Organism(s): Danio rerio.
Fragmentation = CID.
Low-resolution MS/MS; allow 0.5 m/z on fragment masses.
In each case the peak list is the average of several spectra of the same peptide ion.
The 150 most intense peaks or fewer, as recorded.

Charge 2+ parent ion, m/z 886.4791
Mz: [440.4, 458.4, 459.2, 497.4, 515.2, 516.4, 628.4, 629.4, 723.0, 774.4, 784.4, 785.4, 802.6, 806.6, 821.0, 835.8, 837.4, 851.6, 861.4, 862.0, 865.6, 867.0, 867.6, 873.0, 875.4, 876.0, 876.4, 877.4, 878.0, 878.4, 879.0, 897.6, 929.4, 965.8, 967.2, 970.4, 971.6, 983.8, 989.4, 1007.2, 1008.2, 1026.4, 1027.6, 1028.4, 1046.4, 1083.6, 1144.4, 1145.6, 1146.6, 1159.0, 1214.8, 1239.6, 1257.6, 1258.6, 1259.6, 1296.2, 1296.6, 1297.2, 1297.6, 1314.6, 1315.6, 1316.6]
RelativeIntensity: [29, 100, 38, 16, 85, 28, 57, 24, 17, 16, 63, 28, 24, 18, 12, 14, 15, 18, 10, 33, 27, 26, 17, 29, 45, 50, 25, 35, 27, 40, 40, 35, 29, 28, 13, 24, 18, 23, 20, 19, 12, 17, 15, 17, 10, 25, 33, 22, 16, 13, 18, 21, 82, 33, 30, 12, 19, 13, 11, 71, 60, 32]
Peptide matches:
1) EIVSEMGELGVLGPTIK	0.99
Elemental formula: C78H134N18O26S | Bonds covered: 8 of 16
Peak annotations: 458.4 [y4] | 459.2 [y4 13C] | 515.2 [y5] | 628.4 [y6] | 629.4 [y6 13C] | 784.4 [y8] | 785.4 [y8 13C] | 875.4 [b8] | 877.4 [prec-H2O^2+] | 878.4 [prec-NH3^2+] | 897.6 [y9] | 970.4 [b9-H2O] | 971.6 [b9-H2O 13C] | 1026.4 [y10] | 1083.6 [y11] | 1144.4 [b11] | 1145.6 [b11 13C] | 1214.8 [y12] | 1239.6 [b12-H2O] | 1257.6 [b12] | 1258.6 [b12 13C] | 1296.6 [b13-H2O] | 1314.6 [b13] | 1315.6 [b13 13C]